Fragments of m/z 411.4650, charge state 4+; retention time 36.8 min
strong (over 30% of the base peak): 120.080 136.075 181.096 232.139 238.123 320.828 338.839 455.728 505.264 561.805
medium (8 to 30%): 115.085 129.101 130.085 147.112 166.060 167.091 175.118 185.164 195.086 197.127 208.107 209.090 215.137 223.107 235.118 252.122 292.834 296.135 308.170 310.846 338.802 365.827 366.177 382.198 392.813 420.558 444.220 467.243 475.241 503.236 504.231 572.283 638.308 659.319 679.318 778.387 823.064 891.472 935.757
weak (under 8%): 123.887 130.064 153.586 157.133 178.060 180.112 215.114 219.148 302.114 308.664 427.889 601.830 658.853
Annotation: y2 232.139 | immonium Y 136.075 | y8++ 505.264 | y9++ 561.805 | immonium F 120.080 | y7++ 455.728 | b4-H2O 366.177 | b5-H2O 503.236 | y1 175.118 | int. GH 195.086 | y10+++ 420.558 | b2-NH3 209.090 | y6++ 382.198 | y4 444.220 | int. GH-CO 167.091 | int. GHL 308.170 | b5-H2O++ 252.122 | b2-H2O 208.107 | int. TGH 296.135 | y11++ 658.853 | b6-H2O++ 308.664 | y2-NH3 215.114
Peptide call: QPTGHLVFYRPDGR - 0.99
Modifications: none
Elemental formula: C74H111N23O20
Mass error: -4.1 ppm
Intensity explained: 49%
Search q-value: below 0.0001

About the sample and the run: The sample analysed here came from Nitrospira moscoviensis. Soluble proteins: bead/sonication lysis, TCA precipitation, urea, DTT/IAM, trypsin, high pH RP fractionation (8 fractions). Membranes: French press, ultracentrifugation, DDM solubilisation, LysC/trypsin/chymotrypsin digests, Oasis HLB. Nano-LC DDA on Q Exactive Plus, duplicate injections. Recorded for this sample: run type: fraction series; strain: M-1; genome: NZ_CP011801.1; material: cells; medium: NOB mineral salts medium with nitrite; setting: membrane bioreactor, steady state; extract: soluble protein fraction, high pH reversed-phase fractionated; fraction: high pH fraction 6. Proteins were proteolysed with trypsin.